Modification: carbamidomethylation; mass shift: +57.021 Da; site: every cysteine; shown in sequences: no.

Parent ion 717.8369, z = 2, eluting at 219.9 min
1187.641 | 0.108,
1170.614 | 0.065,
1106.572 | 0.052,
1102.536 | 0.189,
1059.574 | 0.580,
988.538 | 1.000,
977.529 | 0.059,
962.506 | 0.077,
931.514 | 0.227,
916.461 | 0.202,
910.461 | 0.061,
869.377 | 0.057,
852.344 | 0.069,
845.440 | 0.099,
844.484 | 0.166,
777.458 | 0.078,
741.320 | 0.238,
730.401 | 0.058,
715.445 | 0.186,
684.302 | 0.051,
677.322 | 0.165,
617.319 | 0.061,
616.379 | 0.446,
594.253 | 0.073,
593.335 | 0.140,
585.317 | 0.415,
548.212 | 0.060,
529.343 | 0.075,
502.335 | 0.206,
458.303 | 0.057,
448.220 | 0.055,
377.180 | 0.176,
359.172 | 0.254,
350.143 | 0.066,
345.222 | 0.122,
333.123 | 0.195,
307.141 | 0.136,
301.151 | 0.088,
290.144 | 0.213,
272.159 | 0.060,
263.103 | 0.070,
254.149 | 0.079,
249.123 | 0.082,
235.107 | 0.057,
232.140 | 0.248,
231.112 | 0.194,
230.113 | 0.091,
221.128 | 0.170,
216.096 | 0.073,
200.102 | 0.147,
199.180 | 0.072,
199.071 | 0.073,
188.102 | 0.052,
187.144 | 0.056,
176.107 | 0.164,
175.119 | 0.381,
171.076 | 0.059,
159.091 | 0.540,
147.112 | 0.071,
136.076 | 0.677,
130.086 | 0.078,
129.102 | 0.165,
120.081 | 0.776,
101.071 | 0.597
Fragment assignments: {"imm Q": 101.071, "imm W": 159.091, "y1": 175.119, "y2": 290.144, "b3": 333.123, "y5": 617.319, "y6": 730.401, "y7": 845.440, "y8": 916.461, "y9": 1102.536}
Interpretation: M(+15.99)GQWADIVIDDR, 0.99
Mass error: -1.2 ppm
Cleavages seen: 7 of 11
Protein: Calpain catalytic domain-containing protein (TRIADDRAFT_21543, B3RNL8)
Protein positions: 124-135
Precursor neutral mass: 1433.659 Da
Residues the ladder does not order: M1-Q3, V8-D10

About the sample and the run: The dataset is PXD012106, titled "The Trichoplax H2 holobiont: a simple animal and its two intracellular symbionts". Origin (species): Trichoplax sp. H2. Conditions of this sample: material: whole animals. Cleavage enzyme: trypsin. Spectra were acquired by HCD fragmentation; the instrument was Q Exactive.